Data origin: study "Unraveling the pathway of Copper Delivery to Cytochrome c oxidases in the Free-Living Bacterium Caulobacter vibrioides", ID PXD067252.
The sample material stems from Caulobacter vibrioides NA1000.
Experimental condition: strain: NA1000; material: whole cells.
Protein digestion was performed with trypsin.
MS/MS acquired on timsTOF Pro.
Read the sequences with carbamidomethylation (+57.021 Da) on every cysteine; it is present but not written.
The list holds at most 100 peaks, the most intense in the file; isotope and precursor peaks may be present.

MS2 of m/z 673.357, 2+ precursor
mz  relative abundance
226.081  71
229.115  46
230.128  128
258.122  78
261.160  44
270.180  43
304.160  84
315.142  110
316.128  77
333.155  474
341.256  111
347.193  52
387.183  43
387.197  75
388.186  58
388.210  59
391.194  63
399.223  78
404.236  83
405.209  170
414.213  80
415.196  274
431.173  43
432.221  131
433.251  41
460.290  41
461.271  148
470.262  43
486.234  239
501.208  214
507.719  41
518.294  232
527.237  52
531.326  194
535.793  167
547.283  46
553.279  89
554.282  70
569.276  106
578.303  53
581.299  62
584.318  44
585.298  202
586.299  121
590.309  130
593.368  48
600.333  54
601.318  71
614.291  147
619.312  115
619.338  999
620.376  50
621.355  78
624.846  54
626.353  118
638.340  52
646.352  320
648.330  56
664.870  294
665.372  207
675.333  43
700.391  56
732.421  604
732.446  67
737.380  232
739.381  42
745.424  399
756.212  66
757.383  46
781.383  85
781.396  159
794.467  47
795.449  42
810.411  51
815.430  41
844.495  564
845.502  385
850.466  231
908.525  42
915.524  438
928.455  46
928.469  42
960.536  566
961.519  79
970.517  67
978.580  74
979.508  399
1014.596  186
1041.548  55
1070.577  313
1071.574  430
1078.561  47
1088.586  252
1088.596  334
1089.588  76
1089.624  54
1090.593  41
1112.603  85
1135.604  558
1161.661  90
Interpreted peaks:
  304.16 y2 +ER
  405.21 y3 +T
  518.29 y4 +L
  619.34 y5 +T
  732.42 y6 +L
  960.54 y8 +DL
  1088.60 y9 +Q
  258.12 b2 +AW
  501.21 b4 +QD
  614.29 b5 +L
  387.20 y3-H2O
  388.19 y3-NH3
  1070.58 y9-H2O
  1071.57 y9-NH3
  535.79 y9-H2O^2
  810.41 b7-H2O
  230.13 a2
  586.30 a5
  470.26 int(QDLL)
Best hit: AWQDLLTLTER, high, 99%
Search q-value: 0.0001
Protein match: Type-4 uracil-DNA glycosylase (CCNA_01394, A0A0H3C7U1)
Position in protein: 255-265
Taxon: Caulobacter vibrioides
Likely interfering peptide: QGFVAVVDALTAR/2 at m/z 673.88, with b3 333.16, b4 432.22, y4 460.29, y5 531.33, y6 646.35, y9 915.52, y10 1014.60, y11 1161.66